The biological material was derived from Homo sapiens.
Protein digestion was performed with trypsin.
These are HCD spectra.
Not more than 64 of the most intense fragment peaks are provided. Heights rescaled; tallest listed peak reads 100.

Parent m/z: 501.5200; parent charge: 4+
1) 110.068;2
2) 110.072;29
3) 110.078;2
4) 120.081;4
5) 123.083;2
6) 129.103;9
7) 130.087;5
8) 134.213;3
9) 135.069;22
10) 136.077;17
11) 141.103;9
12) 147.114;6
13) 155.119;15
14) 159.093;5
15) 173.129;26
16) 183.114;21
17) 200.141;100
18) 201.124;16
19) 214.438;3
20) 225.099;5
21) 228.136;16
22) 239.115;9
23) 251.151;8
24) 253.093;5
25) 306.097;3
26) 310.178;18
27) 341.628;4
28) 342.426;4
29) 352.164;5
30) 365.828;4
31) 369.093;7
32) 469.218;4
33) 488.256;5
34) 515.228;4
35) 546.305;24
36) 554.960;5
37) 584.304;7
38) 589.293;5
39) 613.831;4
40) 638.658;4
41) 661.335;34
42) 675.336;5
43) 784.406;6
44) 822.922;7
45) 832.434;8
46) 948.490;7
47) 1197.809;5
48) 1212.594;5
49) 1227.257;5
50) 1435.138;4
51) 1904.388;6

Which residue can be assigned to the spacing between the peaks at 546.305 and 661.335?
The distance between the peaks is 115.030, which fits the residue mass of asparagine (N) with deamidation, 115.027.

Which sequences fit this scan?
- NILSILHTYSSLN(+0.98)HVYK, 0.90

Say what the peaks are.
ion	m/z
y1	147.114
y2	310.178
y4	546.305
y5	661.335
y8	948.490
y10	1212.594
y11²⁺	675.336
y12³⁺	488.256
y14³⁺	554.960
b2	228.136
y1-H2O	129.103
y1-NH3	130.087
y14-H2O²⁺	822.922
a2	200.141
internal-LS-CO	173.129
internal-LS-H2O	183.114
internal-LS	201.124
internal-N(+0.98)H-CO	225.099
internal-HT	239.115
internal-LH	251.151
internal-N(+0.98)H	253.093
internal-N(+0.98)HV	352.164
internal-N(+0.98)HVY	515.228
imm. H	110.072
imm. Y	136.077

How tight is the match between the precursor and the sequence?
Calc. m/z 501.5204, error -0.7 ppm.

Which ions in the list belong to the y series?
y1, y2, y4, y5, y8, y10, y11, y12 and y14.

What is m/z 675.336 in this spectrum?
What appears at m/z 675.336 is y11²⁺, namely the last 11 residues (HTYSSLNHVYK), charge 2+.

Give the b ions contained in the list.
b2.